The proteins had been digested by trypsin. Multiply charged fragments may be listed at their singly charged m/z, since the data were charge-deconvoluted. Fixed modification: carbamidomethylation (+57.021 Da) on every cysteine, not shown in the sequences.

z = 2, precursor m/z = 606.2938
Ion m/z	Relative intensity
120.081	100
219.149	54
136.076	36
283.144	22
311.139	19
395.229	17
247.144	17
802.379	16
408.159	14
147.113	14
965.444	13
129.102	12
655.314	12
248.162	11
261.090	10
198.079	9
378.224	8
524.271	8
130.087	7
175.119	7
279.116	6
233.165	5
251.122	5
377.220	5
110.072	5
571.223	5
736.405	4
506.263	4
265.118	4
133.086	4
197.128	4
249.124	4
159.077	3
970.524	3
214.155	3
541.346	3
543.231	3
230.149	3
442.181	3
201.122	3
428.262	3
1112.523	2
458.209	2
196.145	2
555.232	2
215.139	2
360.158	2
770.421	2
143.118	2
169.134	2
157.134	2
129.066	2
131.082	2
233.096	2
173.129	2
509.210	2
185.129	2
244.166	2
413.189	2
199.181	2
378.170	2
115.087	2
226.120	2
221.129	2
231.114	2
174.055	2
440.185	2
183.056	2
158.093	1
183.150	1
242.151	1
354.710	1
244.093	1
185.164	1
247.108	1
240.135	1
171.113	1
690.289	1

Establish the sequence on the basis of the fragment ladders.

The neutral mass is 1210.573 Da for the 2+ precursor at m/z 606.2938.

Reading from the C-terminal end, the y series starts at water plus a proton (19.018):
y1 147.113: +128.095 = K
y2 248.162: +101.049 = T
y3 395.229: +147.067 = F
y4 524.271: +129.042 = E
y5 655.314: +131.043 = M
y6 802.379: +147.065 = F
y7 965.444: +163.065 = Y
From the end of the y ladder to the whole peptide (MH+): 246.14 = a gap that fits F + V (order open)

Sequence with mass gaps: {246.14}YFMEFTK.

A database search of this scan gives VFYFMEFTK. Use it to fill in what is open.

246.14 Da is VF, whose residues add up to 246.137.
Its calculated mass is 1210.573 Da, and the precursor gives 1210.573.

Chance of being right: 0.99
Assignments:
120.081 → immonium F
129.102 → y1-H2O
130.087 → y1-NH3
136.076 → immonium Y
147.113 → y1
219.149 → a2
221.129 → internal FT-CO
230.149 → y2-H2O
231.114 → internal FT-H2O
233.096 → internal ME-CO
247.144 → b2
248.162 → y2
249.124 → internal FT
251.122 → internal FM-CO
261.090 → internal ME
279.116 → internal FM
283.144 → internal FY-CO
311.139 → internal FY
377.220 → y3-H2O
395.229 → y3
408.159 → internal FME
442.181 → internal YFM
458.209 → internal FYF
506.263 → y4-H2O
509.210 → internal MEFT
524.271 → y4
571.223 → internal YFME
655.314 → y5
802.379 → y6
965.444 → y7